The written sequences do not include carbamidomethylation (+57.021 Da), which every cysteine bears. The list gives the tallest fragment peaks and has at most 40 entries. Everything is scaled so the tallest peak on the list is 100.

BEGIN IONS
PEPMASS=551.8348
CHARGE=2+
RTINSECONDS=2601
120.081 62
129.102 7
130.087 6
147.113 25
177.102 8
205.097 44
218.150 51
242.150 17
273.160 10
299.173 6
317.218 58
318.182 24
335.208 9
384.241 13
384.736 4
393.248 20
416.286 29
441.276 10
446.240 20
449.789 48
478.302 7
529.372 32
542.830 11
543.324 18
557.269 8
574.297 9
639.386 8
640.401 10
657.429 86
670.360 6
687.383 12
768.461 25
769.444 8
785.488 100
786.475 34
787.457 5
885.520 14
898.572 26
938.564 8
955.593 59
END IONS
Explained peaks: F immonium = 120.081, y1-H2O = 129.102, y1-NH3 = 130.087, y1 = 147.113, a2 = 177.102, b2 = 205.097, y2 = 218.150, int(LQ) = 242.150, int(GLQ) = 299.173, y3 = 317.218, b3 = 318.182, y7-NH3(2+) = 384.736, y7(2+) = 393.248, y4 = 416.286, y8-NH3(2+) = 441.276, b4 = 446.240, y8(2+) = 449.789, y9(2+) = 478.302, y5 = 529.372, parent-H2O(2+) = 542.830, parent-NH3(2+) = 543.324, b5-NH3 = 557.269, b5 = 574.297, y6-NH3 = 640.401, y6 = 657.429, b6-NH3 = 670.360, b6 = 687.383, y7-NH3 = 768.461, y7 = 785.488, b8 = 885.520, y8 = 898.572, y9 = 955.593
Sequence: FGLQQLVVAK
Probability: 0.99
Mods: none
Monoisotopic mass: 1101.6546 Da
Matched intensity: 90%
Bonds covered: 9 of 9
Precursor neutral mass: 1101.655 Da

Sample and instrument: Sample conditions: run type: standard. The experiment used HCD for fragmentation. Source: synthetic peptides.